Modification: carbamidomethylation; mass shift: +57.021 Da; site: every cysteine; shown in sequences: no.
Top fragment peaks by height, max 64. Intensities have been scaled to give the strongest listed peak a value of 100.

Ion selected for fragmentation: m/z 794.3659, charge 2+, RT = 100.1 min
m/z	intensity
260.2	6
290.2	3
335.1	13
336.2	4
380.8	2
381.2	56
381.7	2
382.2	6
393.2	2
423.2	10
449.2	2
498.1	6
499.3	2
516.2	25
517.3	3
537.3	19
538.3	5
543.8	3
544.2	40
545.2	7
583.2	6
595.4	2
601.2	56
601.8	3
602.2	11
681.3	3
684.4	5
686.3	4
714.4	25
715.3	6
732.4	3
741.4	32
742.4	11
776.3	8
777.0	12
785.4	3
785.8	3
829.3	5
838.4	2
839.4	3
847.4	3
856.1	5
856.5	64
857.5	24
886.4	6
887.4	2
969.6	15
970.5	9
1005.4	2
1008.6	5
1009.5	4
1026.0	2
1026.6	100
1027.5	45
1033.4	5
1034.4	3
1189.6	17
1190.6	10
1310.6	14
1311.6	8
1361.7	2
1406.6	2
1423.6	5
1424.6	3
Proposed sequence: EPGDYGLDGFNYLK
Posterior probability: 99%
Formula: C73H102N16O24
Monoisotopic mass: 1586.7253 Da
Precursor error: -5.1 ppm
Intensity explained: 79%
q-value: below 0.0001
Protein match: Major facilitator superfamily (MFS) profile domain-containing protein (AB1Y20_006015, A0AB34J220)
Position in protein: 467-480
Residues the ladder does not order: E1-P2, G3-D4, L13-K14
Fragment matches:
ion	m/z
y2	260.2
b4-H2O	381.2
y3	423.2
y4	537.3
y4 isotope	538.3
b5-H2O	544.2
b6-H2O	601.2
y12 2+	681.3
y5	684.4
b7-H2O	714.4
b7	732.4
y6	741.4
y6 isotope	742.4
p-H2O 2+	785.4
b8-H2O	829.3
y7-H2O	838.4
y7-NH3	839.4
b8	847.4
y7	856.5
y7 isotope	857.5
b9-H2O	886.4
y8	969.6
y8 isotope	970.5
y9-H2O	1008.6
y9	1026.6
y9 isotope	1027.5
b10-H2O	1033.4
b10-H2O isotope	1034.4
y10	1189.6
y10 isotope	1190.6
b12-H2O	1310.6
y12	1361.7
b13-H2O	1423.6

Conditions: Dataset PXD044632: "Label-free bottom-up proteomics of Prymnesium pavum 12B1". Species sampled: Prymnesium parvum. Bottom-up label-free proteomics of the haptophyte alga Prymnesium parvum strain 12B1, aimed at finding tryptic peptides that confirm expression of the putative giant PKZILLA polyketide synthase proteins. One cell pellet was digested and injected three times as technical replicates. The sample: strain: 12B1; material: lyophilized cell pellet; extract: tryptic peptides (urea/SDS lysate). Protease used: trypsin. The measurements used Orbitrap Fusion as the mass spectrometer and CID for fragmentation. Fragment masses are of low resolution, good to about 0.5 m/z.